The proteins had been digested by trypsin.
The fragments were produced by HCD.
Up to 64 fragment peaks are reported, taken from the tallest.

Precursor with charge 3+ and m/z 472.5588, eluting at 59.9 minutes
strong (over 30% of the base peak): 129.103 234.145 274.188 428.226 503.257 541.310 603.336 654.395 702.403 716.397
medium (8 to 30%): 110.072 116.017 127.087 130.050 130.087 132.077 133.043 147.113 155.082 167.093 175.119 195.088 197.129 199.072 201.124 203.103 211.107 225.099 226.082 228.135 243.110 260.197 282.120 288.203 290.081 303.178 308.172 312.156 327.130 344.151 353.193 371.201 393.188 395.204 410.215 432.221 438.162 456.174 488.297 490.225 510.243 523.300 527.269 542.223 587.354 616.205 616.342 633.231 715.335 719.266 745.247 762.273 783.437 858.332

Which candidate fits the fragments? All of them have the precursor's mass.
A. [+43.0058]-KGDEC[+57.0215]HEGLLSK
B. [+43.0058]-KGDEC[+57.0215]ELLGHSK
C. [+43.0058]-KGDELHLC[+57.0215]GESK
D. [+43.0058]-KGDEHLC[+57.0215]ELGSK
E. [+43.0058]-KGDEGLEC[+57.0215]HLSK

[+43.0058]-KGDEC[+57.0215]ELLGHSK, option B.

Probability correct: 99%
Identified fragments: imm. H (110.072), y1-H2O (129.103), y1-NH3 (130.087), imm. C(cam) (133.043), y1 (147.113), y2 (234.145), GHS internal (282.120), LGH internal (308.172), b3-NH3 (327.130), y3-H2O (353.193), y3 (371.201), LGHS internal (395.204), y4-H2O (410.215), y4 (428.226), b4-NH3 (456.174), y5-H2O (523.300), y5 (541.310), b5-NH3 (616.205), b5 (633.231), y6 (654.395), b6-NH3 (745.247), b6 (762.273), y7 (783.437), b7-NH3 (858.332)